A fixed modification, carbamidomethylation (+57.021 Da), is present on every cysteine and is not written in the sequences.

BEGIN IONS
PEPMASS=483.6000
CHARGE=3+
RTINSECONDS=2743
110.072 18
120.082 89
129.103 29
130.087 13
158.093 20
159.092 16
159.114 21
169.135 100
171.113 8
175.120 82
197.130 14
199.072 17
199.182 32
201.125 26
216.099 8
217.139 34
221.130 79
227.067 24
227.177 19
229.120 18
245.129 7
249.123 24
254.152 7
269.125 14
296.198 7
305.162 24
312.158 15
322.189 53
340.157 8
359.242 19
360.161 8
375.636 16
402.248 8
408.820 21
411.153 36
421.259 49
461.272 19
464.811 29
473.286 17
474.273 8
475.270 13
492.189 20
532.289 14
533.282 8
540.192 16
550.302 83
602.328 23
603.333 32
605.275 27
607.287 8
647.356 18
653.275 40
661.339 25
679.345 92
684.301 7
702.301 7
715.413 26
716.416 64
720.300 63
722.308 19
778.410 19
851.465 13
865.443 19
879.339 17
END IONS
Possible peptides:
#1 ILAQSASVEEVFR (prob. 99%)
Formula: C64H105N17O21
Share of listed intensity explained: 36%
Backbone bonds with an ion: 8 of 12
Protein: Thyroid receptor-interacting protein 11 (TRIP11, Q15643)
Precursor neutral mass: 1447.778 Da
Stretches of unproven order: A3-A6
What each peak is: y5 = 679.345, imm. F = 120.082, y4 = 550.302, y1 = 175.120, y2 = 322.189, y3 = 421.259, a2 = 199.182, y5-18 = 661.339, y2-17 = 305.162, y1-17 = 158.093, y7 = 865.443, y6 = 778.410, b2 = 227.177, y4-18 = 532.289

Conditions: Organism(s): Homo sapiens. Peptides were generated by digestion with trypsin. Method used for fragmentation: HCD.